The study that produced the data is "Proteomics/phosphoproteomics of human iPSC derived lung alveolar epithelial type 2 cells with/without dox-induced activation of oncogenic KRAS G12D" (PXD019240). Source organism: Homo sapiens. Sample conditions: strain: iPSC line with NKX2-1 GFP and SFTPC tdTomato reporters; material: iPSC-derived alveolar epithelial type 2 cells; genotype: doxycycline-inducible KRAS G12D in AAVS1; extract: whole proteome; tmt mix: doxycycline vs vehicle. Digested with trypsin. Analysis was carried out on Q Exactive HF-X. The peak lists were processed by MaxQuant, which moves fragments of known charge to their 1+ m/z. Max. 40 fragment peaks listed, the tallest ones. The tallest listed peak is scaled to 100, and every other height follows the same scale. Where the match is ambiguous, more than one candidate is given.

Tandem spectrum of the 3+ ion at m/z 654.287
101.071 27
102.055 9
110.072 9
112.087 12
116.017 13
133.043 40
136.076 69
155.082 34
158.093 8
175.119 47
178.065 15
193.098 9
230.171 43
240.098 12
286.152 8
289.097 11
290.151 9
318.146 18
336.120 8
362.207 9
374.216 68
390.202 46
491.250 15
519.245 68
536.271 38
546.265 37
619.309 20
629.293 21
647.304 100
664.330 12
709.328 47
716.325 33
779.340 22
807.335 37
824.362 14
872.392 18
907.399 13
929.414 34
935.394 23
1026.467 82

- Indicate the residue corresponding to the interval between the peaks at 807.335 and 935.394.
  The peaks are 128.059 apart, matching glutamine (Q) with residue mass 128.059.

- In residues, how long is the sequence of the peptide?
  Residue count: 14.

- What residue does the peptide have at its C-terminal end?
  R, arginine.

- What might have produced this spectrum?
  (tmt)-C(cam)EQC(cam)QPGYYGDAQR (99%)

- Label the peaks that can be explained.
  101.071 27 imm Q
102.055 9 imm E
110.072 9 ?
112.087 12 imm R-17
116.017 13 ?
133.043 40 imm C(cam)
136.076 69 imm Y
155.082 34 PG internal
158.093 8 y1-17
175.119 47 y1
178.065 15 ?
193.098 9 ?
230.171 43 whole tag
240.098 12 ?
286.152 8 y2-17
289.097 11 QC(cam) internal
290.151 9 ?
318.146 18 PGY internal
336.120 8 YGD internal
362.207 9 a1
374.216 68 y3
390.202 46 b1
491.250 15 a2
519.245 68 b2
536.271 38 ?
546.265 37 y5
619.309 20 a3
629.293 21 b3-18
647.304 100 b3
664.330 12 ?
709.328 47 y6
716.325 33 ?
779.340 22 a4
807.335 37 b4
824.362 14 ?
872.392 18 y7
907.399 13 a5
929.414 34 y8
935.394 23 b5
1026.467 82 y9

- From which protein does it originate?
  Basement membrane-specific heparan sulfate proteoglycan core protein (HSPG2, P98160), residues 1187 to 1200.

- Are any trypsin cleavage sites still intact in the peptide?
  The peptide contains none.

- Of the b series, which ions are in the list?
  b1, b2, b3, b4 and b5.